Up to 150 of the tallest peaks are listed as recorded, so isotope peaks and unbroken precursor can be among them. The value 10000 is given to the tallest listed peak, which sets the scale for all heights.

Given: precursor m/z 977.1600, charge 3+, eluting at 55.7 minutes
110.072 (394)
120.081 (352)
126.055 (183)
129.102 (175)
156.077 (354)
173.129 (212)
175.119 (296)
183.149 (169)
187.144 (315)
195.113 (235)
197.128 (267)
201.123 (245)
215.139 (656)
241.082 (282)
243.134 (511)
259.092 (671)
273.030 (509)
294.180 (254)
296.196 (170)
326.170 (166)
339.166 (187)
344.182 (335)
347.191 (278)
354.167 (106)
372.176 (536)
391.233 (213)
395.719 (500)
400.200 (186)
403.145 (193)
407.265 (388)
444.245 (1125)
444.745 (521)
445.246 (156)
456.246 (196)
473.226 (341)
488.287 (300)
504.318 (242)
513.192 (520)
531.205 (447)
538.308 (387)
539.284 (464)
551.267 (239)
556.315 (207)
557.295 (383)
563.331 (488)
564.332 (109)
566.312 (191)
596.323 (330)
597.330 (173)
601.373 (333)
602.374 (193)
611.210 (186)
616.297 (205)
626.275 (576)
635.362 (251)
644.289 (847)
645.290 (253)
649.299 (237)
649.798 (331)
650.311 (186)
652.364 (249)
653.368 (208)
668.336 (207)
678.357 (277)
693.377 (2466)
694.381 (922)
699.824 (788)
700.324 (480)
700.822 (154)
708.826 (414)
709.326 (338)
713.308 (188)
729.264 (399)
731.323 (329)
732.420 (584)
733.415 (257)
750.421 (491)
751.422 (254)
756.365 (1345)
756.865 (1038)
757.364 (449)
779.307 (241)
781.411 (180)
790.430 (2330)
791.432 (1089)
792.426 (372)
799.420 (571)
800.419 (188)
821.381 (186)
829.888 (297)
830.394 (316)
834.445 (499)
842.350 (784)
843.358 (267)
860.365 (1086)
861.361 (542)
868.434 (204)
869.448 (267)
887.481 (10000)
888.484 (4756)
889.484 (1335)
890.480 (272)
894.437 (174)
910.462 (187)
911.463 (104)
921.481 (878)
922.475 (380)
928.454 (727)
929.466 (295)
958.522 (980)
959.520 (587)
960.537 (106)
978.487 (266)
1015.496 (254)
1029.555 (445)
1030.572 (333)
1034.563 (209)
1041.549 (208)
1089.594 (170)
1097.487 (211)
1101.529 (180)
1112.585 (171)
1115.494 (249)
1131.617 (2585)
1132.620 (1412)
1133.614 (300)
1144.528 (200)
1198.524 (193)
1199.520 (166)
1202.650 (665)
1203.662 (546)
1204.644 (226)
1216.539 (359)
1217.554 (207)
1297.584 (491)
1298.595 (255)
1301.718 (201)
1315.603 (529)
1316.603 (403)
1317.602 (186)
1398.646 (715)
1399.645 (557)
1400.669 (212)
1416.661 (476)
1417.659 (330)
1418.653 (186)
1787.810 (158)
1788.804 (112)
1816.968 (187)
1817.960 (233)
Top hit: TDGEGALSEPSATVTIEELAAPPPPVLMH
Reliability: almost certain, 99%
Chemical formula: C128H205N31O45S
Calculated mass: 2928.4427 Da
Share of listed intensity explained: 64%
From protein: Alpha-1B-glycoprotein (A1BG, P04217)
Measured neutral mass: 2928.458 Da
Order not shown by the fragments: T1-E4, G5-A6, P10-A12, I16-E18, P25-V26, L27-M28
Marked peaks:
- 110.072: immonium H
- 156.077: y1
- 173.129: LS-CO internal
- 187.144: TI-CO internal
- 195.113: PP internal
- 197.128: PV internal
- 201.123: LS internal
- 215.139: TI internal
- 241.082: EE-H2O internal
- 243.134: IE internal
- 259.092: EE internal
- 294.180: PPV internal
- 326.170: TIE-H2O internal
- 344.182: TIE internal
- 347.191: y6^2+
- 354.167: IEE-H2O internal
- 372.176: IEE internal
- 391.233: PPPV internal
- 395.719: y7^2+
- 400.200: y3
- 403.145: b4
- 407.265: PPVL internal
- 444.245: y8^2+
- 444.745: y8^2+ iso1
- 445.246: y8^2+ iso2
- 456.246: PSATV internal
- 473.226: TIEE internal
- 488.287: PPPPV internal
- 504.318: PPPVL internal
- 513.192: b6-H2O
- 531.205: b6
- 538.308: PPVLM internal
- 557.295: PSATVT internal
- 596.323: y5
- 597.330: y5 iso1
- 601.373: PPPPVL internal
- 602.374: PPPPVL internal iso1
- 616.297: a7
- 626.275: b7-H2O
- 635.362: PPPVLM internal
- 644.289: b7
- 645.290: b7 iso1
- 693.377: y6
- 694.381: y6 iso1
- 713.308: b8-H2O
- 731.323: b8
- 790.430: y7
- 791.432: y7 iso1
- 842.350: b9-H2O
- 843.358: b9-H2O iso1
- 860.365: b9
- 861.361: b9 iso1
- 887.481: y8
- 888.484: y8 iso1
- 889.484: y8 iso2
- 890.480: y8 iso3
- 958.522: y9
- 959.520: y9 iso1
- 1029.555: y10
- 1097.487: b12-H2O
- 1115.494: b12
- 1198.524: b13-H2O
- 1199.520: b13-H2O iso1
- 1216.539: b13
- 1297.584: b14-H2O
- 1298.595: b14-H2O iso1
- 1315.603: b14
- 1316.603: b14 iso1
- 1317.602: b14 iso2
- 1398.646: b15-H2O
- 1399.645: b15-H2O iso1
- 1416.661: b15
- 1417.659: b15 iso1
- 1418.653: b15 iso2
- 1787.810: b18
- 1788.804: b18 iso1

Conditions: The sample derives from Homo sapiens. How were the ions fragmented? By HCD.